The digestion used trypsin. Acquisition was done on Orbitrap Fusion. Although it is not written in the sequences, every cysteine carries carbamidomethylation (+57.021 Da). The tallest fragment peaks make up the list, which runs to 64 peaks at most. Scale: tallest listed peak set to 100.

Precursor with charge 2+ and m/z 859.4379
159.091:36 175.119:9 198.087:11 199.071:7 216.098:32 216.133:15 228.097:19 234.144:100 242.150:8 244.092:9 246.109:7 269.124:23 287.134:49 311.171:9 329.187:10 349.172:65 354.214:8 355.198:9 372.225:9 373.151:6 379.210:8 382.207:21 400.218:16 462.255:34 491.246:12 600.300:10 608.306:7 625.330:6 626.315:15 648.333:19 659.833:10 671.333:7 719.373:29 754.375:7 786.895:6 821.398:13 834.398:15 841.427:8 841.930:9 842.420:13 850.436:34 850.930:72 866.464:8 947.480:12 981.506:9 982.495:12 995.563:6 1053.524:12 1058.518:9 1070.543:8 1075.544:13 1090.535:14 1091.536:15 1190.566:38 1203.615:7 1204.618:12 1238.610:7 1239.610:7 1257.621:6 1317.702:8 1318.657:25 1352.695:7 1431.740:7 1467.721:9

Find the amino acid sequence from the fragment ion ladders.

The precursor, m/z 859.4379 with charge state 2+, has neutral mass 1716.861 Da.

y series from the C-terminal end, starting value H2O + H+ (19.018):
y2 234.144: +215.126 = possibly K + S (order not shown)
y3 349.172: +115.028 = D
y4 462.255: +113.083 = L/I
y5 648.333: +186.078 = W
y6 719.373: +71.040 = A
y7 834.398: +115.025 = D
y8 947.480: +113.082 = L/I
y9 1075.544: +128.064 = Q
y10 1190.566: +115.022 = D
y11 1318.657: +128.091 = K
y12 1431.740: +113.083 = L/I
Remaining mass between the last y ion and MH+: 286.13 = a gap that this step does not resolve

b ladder, starting at 1.007 for a proton, read from the N-terminus:
b2 216.098: +215.091 = possibly N + T, or Q + S (order not shown)
b3 287.134: +71.036 = A
b4 400.218: +113.084 = L/I
b? 1070.543: +670.325 = a gap that this step does not resolve

These singly charged ions give only part of the sequence: {215.091}ALKDQLDAWLD{215.126}. Mass does not tell L from I, so L stands for either.

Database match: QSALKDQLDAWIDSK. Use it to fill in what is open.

QS accounts for the 215.091 gap (calc. 215.091).
SK accounts for the 215.126 gap (calc. 215.127).
Peptide mass: 1716.868 Da (calculated).

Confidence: very strong
Interpreted peaks: 234.144 [y2]; 850.930 [parent-NH3++]; 349.172 [y3]; 287.134 [b3]; 1190.566 [y10]; 159.091 [imm(W)]; 462.255 [y4]; 850.436 [parent-H2O++]; 216.098 [b2]; 719.373 [y6]; 1318.657 [y11]; 269.124 [b3-H2O]; 382.207 [b4-H2O]; 648.333 [y5]; 400.218 [b4]; 626.315 [b6-NH3]; 834.398 [y7]; 216.133 [y2-H2O]; 1075.544 [y9]; 1053.524 [b10-NH3]; 947.480 [y8]; 198.087 [b2-H2O]; 659.833 [y11++]; 1058.518 [y9-NH3]; 1467.721 [b13-NH3]; 244.092 [int. DQ]; 372.225 [a4]; 981.506 [b9-H2O]; 242.150 [int. QL]; 1070.543 [b10]; 866.464 [b8-H2O]; 754.375 [b7-NH3]; 1431.740 [y12]; 1239.610 [b11-H2O M+1]; 199.071 [b2-NH3]; 1238.610 [b11-H2O]; 786.895 [y14-NH3++]; 625.330 [b6-H2O]; 373.151 [int. DAW]